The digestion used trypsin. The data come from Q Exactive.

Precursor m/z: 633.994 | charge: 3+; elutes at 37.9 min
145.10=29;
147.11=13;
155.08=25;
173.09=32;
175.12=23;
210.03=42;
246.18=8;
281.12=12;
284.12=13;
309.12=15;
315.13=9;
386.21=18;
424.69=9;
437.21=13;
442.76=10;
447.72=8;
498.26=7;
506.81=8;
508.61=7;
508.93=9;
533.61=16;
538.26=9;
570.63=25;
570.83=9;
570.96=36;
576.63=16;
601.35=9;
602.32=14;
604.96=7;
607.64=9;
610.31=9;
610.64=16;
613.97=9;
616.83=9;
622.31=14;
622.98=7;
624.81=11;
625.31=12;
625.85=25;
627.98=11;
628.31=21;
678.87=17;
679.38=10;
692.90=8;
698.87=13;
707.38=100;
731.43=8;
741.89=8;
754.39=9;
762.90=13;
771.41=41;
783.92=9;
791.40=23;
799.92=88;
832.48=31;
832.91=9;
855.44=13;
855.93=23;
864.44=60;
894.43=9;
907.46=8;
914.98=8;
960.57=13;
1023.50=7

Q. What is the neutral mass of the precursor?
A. 1898.960 Da, i.e. (m/z − 1.00728) × 3.

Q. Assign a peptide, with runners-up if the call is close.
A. ATEGQGSEQKIPGATNRR
Estimated probability: 99%

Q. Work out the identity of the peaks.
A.
145.10	a2
155.08	b2-H2O
173.09	b2
175.12	y1
284.12	b3-H2O
315.13	int. EGQ
386.21	y7²⁺
442.76	y8²⁺
506.81	y9²⁺
533.61	y15³⁺
576.63	y16³⁺
610.31	y17³⁺
610.64	y17³⁺ isotope
627.98	precursor-H2O³⁺
628.31	precursor-NH3³⁺
678.87	y12²⁺
698.87	y13-NH3²⁺
707.38	y13²⁺
754.39	y7-NH3
762.90	y14-NH3²⁺
771.41	y7
791.40	y15-NH3²⁺
799.92	y15²⁺
855.44	y16-H2O²⁺
855.93	y16-NH3²⁺
864.44	y16²⁺